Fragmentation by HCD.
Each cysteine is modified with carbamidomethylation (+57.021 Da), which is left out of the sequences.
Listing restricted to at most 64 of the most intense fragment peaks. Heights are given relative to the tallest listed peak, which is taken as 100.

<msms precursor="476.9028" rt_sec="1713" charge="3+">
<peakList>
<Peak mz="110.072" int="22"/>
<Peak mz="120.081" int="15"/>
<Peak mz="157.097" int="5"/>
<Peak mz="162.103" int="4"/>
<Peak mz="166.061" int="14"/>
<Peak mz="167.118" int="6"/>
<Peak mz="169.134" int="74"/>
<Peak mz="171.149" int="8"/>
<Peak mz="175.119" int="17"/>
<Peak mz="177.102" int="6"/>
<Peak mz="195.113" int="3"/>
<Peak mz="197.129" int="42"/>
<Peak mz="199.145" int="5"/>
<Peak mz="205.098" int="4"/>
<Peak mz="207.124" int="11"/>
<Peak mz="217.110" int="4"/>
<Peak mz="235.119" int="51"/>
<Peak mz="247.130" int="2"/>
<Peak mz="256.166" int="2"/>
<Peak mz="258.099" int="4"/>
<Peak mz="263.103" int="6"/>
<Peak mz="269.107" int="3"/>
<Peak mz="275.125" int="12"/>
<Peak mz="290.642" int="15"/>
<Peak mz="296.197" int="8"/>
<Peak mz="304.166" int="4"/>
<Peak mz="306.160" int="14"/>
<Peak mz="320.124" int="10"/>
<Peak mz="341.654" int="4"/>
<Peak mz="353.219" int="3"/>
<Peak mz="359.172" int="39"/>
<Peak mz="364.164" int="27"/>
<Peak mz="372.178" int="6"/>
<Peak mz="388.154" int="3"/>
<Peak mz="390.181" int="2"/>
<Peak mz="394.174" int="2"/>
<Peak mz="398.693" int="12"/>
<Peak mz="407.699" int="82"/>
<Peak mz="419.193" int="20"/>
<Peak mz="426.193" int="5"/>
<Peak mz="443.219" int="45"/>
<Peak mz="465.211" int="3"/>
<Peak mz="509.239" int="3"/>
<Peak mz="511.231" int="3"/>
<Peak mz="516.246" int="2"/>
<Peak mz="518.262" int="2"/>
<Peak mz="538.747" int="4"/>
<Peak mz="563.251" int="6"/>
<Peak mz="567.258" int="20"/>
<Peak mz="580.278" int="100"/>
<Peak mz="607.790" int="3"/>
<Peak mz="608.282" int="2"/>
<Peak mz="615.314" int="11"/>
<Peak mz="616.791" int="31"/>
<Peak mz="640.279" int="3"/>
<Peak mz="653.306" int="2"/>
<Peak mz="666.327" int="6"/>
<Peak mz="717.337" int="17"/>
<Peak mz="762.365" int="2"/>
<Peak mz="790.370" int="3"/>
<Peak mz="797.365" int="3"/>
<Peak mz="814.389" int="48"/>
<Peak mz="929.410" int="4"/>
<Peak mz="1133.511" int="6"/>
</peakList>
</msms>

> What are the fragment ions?
175.12 y1 +R | 306.16 y2 +M | 443.22 y3 +H | 580.28 y4 +H | 290.64 y4 2+ | 717.34 y5 +H | 359.17 y5 2+ | 814.39 y6 +P | 407.70 y6 2+ | 929.41 y7 +D | 465.21 y7 2+ | 538.75 y8 2+ +F | 1133.51 y9 +G | 567.26 y9 2+ | 616.79 y10 2+ +V | 666.33 y11 2+ +V | 197.13 b2 +PV | 296.20 b3 +V | 353.22 b4 +G | 615.31 b6 +FD | 426.19 y3-NH3 | 563.25 y4-NH3 | 797.37 y6-NH3 | 607.79 y10-H2O 2+ | 608.28 y10-NH3 2+ | 169.13 a2 | 157.10 internal VG | 171.15 internal VV-CO | 177.10 internal GF-CO | 199.15 internal VV | 205.10 internal GF | 207.12 internal PH-CO | 235.12 internal PH | 247.13 internal HH-CO | 256.17 internal VVG | 263.10 internal FD | 269.11 internal HM | 275.13 internal HH | 304.17 internal VGF | 320.12 internal GFD | 372.18 internal PHH | 419.19 internal VGFD | 509.24 internal PHHH | 640.28 internal PHHHM | 110.07 imm. H | 120.08 imm. F

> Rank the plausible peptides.
PVVGFDPHHHMR
Reliability: 99%

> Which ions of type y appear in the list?
y1, y2, y3, y4, y5, y6, y7, y8, y9, y10 and y11.